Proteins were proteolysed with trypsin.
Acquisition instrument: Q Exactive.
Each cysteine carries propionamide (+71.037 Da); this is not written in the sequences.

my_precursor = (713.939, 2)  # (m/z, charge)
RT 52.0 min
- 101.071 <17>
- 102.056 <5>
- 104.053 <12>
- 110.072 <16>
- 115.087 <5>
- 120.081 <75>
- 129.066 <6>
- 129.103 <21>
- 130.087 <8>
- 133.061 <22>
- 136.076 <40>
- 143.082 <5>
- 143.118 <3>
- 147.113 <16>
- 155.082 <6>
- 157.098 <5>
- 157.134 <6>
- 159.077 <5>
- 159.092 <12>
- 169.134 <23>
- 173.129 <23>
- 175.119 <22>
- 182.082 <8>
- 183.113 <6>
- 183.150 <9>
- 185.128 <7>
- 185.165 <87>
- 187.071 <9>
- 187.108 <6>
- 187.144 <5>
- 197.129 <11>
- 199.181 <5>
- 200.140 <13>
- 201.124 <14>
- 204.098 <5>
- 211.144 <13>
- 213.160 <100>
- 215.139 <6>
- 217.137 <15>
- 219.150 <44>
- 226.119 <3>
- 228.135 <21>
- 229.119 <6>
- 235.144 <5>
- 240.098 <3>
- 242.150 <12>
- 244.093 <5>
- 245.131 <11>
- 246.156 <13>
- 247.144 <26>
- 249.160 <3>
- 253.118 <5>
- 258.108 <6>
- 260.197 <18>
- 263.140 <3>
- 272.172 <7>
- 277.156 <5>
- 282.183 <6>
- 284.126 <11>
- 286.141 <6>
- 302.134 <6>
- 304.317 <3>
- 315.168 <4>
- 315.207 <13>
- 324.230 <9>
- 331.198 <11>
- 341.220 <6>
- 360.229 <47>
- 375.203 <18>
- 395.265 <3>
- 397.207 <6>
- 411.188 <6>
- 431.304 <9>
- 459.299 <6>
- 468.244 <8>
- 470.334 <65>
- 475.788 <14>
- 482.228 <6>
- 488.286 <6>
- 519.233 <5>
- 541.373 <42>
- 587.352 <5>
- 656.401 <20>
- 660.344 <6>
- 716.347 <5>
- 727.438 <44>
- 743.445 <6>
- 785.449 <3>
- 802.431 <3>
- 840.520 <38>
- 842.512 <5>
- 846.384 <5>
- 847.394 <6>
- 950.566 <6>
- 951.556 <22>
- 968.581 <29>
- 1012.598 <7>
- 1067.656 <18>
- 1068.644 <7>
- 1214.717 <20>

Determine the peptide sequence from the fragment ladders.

Given a precursor m/z of 713.939 and a charge of 2+, the neutral mass equals 1425.863 Da.

The y series is read from the C-terminus and starts from water plus a proton (19.018):
y1 147.113: +128.095 = K
y2 260.197: +113.084 = L/I
y4 470.334: +210.137 = a gap that could be L/I + P
y5 541.373: +71.039 = A
y6 656.401: +115.028 = D
y7 727.438: +71.037 = A
y8 840.520: +113.082 = L/I
y9 968.581: +128.061 = Q
y10 1067.656: +99.075 = V
y11 1214.717: +147.061 = F
Last y ion to whole peptide (MH+): 212.15 = a gap that could be L/I + V

Reading the b ions from the N-terminus, with a proton (1.007) as the start:
b2 213.160: +212.153 = a gap that could be L/I + V
b3 360.229: +147.069 = F
b4 459.299: +99.070 = V
b5 587.352: +128.053 = Q

Sequence with mass gaps: {212.153}FVQLADA{210.137}LK. Each L may be isoleucine.

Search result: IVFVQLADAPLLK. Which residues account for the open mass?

The gap of 212.153 is IV, calculated 212.152.
The gap of 210.137 is PL, calculated 210.137.
The whole peptide comes to 1425.860 Da, against 1425.863 measured.

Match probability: 99%
Labelled peaks:
- b_2, 213.160
- a_2, 185.165
- F immonium, 120.081
- y_4, 470.334
- b_3, 360.229
- internal VF-CO, 219.150
- y_7, 727.438
- y_5, 541.373
- y_8, 840.520
- y_9, 968.581
- internal VF, 247.144
- y_9-NH3, 951.556
- internal VQ, 228.135
- y_1-H2O, 129.103
- y_6, 656.401
- y_11, 1214.717
- internal FVQ, 375.203
- y_2, 260.197
- y_10, 1067.656
- Q immonium, 101.071
- y_1, 147.113
- y_9-H2O 2+, 475.788
- internal VQ-CO, 200.140
- internal PL, 211.144
- internal QL, 242.150
- internal DAP, 284.126
- internal PL-CO, 183.150
- internal AD, 187.071
- internal PLL, 324.230
- a_4, 431.304
- y_1-NH3, 130.087
- internal LA, 185.128
- internal ADA, 258.108
- b_4, 459.299
- internal FVQL, 488.286
- y_9-H2O, 950.566
- internal LA-CO, 157.134
- internal VQL, 341.220
- internal DAPL, 397.207
- internal APL, 282.183
- b_5, 587.352
- internal AD-CO, 159.077
- internal APLL, 395.265